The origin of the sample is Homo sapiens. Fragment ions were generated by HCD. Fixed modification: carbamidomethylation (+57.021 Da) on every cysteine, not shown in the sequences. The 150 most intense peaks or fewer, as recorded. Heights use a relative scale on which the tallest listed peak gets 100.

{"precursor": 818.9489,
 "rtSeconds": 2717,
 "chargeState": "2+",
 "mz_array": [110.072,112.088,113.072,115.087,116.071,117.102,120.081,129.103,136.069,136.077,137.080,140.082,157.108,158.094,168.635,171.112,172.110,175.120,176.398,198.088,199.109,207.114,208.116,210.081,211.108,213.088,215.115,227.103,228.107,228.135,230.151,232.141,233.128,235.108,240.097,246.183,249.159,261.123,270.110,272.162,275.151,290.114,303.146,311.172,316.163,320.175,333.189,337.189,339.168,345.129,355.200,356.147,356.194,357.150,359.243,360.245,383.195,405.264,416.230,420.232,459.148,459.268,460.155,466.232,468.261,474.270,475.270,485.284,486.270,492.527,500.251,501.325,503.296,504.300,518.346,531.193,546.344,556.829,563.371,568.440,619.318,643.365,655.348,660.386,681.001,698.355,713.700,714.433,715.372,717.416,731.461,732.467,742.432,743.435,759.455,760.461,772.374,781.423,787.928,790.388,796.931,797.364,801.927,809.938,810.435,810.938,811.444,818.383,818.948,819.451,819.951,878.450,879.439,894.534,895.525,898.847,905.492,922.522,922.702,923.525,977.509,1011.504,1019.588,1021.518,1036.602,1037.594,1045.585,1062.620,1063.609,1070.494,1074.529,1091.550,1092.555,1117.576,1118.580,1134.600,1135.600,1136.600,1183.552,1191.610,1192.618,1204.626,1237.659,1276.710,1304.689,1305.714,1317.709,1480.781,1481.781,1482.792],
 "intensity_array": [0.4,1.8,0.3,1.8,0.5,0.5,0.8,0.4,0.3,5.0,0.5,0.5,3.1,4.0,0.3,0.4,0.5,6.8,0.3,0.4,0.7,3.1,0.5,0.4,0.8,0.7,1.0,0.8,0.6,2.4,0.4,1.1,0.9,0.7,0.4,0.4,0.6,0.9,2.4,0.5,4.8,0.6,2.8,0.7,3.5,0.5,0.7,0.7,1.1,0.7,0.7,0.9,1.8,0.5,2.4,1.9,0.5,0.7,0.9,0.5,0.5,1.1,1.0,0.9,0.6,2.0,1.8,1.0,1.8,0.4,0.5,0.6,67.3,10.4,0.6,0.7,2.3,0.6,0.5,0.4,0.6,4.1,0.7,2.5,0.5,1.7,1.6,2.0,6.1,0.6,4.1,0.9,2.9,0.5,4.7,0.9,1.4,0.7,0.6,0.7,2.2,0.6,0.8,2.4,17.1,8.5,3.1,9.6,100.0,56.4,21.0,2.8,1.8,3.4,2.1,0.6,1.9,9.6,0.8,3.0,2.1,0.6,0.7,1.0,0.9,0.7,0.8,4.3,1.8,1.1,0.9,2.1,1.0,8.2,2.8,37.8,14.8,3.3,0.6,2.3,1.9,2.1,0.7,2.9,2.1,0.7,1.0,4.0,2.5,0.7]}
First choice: RYLLNVYPDGLTGR (confidence 0.99)
Chemical formula: C74H117N21O21
Calculated monoisotopic mass: 1635.8733 Da
Precursor mass error: +6.1 ppm
Taxon: Homo sapiens
Neutral mass: 1635.883 Da
Order taken from the database: none
Marked peaks: 112.088 -> R-NH3 immonium | 136.077 -> Y immonium | 137.080 -> Y immonium isotope | 157.108 -> y1-H2O | 158.094 -> y1-NH3 | 171.112 -> int(GL) | 175.120 -> y1 | 213.088 -> int(PD) | 215.115 -> y2-NH3 | 228.135 -> int(LN) | 232.141 -> y2 | 233.128 -> int(YP-CO) | 261.123 -> int(YP) | 270.110 -> int(PDG) | 272.162 -> int(GLT) | 303.146 -> b2-NH3 | 316.163 -> y3-NH3 | 320.175 -> b2 | 333.189 -> y3 | 383.195 -> int(PDGL) | 405.264 -> a3 | 416.230 -> b3-NH3 | 485.284 -> y5-H2O | 486.270 -> y5-NH3 | 503.296 -> y5 | 504.300 -> y5 isotope | 518.346 -> a4 | 546.344 -> b4 | 643.365 -> b5-NH3 | 660.386 -> b5 | 698.355 -> y7-NH3 | 715.372 -> y7 | 731.461 -> a6 | 732.467 -> a6 isotope | 742.432 -> b6-NH3 | 743.435 -> b6-NH3 isotope | 759.455 -> b6 | 760.461 -> b6 isotope | 809.938 -> precursor-H2O++ | 810.435 -> precursor-NH3++ | 810.938 -> precursor-NH3++ isotope | 811.444 -> precursor-NH3++ 2nd isotope | 818.948 -> precursor++ | 819.451 -> precursor++ isotope | 819.951 -> precursor++ 2nd isotope | 878.450 -> y8 | 905.492 -> b7-NH3 | 922.522 -> b7 | 923.525 -> b7 isotope | 977.509 -> y9 | 1019.588 -> b8 | 1074.529 -> y10-NH3 | 1091.550 -> y10 | 1092.555 -> y10 isotope | 1117.576 -> b9-NH3 | 1118.580 -> b9-NH3 isotope | 1134.600 -> b9 | 1135.600 -> b9 isotope | 1136.600 -> b9 2nd isotope | 1191.610 -> b10 | 1192.618 -> b10 isotope | 1204.626 -> y11 | 1276.710 -> a11 | 1304.689 -> b11 | 1317.709 -> y12 | 1480.781 -> y13 | 1481.781 -> y13 isotope | 1482.792 -> y13 2nd isotope